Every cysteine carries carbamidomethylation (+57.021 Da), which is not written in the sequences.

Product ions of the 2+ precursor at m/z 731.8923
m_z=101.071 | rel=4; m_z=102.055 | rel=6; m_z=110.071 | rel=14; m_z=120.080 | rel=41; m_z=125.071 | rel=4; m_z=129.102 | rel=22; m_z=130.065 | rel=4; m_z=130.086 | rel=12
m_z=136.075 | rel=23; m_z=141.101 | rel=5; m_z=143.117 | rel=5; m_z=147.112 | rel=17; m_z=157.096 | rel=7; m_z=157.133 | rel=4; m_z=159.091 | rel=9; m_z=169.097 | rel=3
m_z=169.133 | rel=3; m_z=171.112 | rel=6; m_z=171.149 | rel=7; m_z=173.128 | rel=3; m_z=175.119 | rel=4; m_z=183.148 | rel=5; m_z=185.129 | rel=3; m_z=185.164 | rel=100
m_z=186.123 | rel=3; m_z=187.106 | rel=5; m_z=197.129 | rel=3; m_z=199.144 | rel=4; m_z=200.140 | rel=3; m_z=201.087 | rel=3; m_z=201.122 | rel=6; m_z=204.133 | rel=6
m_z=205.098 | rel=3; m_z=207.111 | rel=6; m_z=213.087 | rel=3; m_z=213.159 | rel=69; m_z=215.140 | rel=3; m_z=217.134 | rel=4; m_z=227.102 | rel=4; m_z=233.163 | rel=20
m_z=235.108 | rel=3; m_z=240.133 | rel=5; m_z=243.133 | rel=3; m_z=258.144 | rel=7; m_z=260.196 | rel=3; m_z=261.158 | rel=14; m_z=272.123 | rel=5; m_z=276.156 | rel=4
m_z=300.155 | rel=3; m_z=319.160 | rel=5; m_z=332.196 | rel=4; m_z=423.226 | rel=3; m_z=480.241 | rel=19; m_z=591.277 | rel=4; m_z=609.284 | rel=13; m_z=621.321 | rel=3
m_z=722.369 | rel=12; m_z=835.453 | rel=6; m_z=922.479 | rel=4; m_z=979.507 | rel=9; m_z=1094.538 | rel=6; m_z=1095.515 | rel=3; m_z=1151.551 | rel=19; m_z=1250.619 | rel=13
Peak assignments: 147.112: y1, 276.156: y2, 423.226: y3, 480.241: y4, 609.284: y5, 722.369: y6, 835.453: y7, 922.479: y8, 979.507: y9, 1094.538: y10, 1151.551: y11, 1250.619: y12, 213.159: b2, 129.102: y1-H2O, 130.086: y1-NH3, 258.144: y2-H2O, 591.277: y5-H2O, 185.164: a2, 157.096: internal VG, 171.149: internal VV-CO, 173.128: internal SL-CO, 199.144: internal VV, 201.122: internal SL, 205.098: internal GF, 215.140: internal LE-CO, 243.133: internal LE, 272.123: internal VGD, 300.155: internal LEG, 102.055: Imm-E, 120.080: Imm-F
Suggested sequence: LVVGDGSLLEGFEK
ID confidence: 99%
PTMs: none; Formula: C66H107N15O22; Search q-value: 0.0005; Order not fixed by the main ion series: L1-V2

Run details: The protease here was trypsin. The spectra come from Q Exactive, and fragmentation was by HCD.